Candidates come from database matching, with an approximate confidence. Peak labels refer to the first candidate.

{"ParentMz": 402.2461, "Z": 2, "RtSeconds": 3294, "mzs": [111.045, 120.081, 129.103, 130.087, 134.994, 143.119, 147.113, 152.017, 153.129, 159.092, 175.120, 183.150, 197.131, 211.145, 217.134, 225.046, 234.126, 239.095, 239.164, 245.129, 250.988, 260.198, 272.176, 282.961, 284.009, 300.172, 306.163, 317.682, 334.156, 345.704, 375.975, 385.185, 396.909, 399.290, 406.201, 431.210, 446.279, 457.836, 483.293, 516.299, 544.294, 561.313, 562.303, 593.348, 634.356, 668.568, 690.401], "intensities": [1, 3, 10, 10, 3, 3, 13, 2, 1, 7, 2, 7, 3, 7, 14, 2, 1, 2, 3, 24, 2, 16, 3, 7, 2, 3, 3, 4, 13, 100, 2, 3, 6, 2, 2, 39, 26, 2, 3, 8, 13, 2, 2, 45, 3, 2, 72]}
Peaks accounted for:
y1 +K	147.11
y2 +L	260.20
y3 +W	446.28
y4 +F	593.35
y5 +P	690.40
y5++	345.70
b2 +LP	211.15
b4 +FW	544.29
y1-H2O	129.10
y1-NH3	130.09
a2	183.15
a4	516.30
internal PF-CO	217.13
internal PF	245.13
internal WL-CO	272.18
internal WL	300.17
internal FW-CO	306.16
internal FW	334.16
internal PFW	431.21
immonium F	120.08
immonium W	159.09
What it could be:
1. LPFWLK [99%]
Mods: none
Molecular formula: C43H62N8O7
Calculated monoisotopic mass: 802.4741 Da
Mass error: +4.4 ppm
Share of listed intensity explained: 87%
Cleavages seen: 5 of 5
Neutral mass: 802.478 Da
Order not shown by the fragments: none

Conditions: The sample was obtained from Homo sapiens. Digestion protease: trypsin. Fragmented using HCD.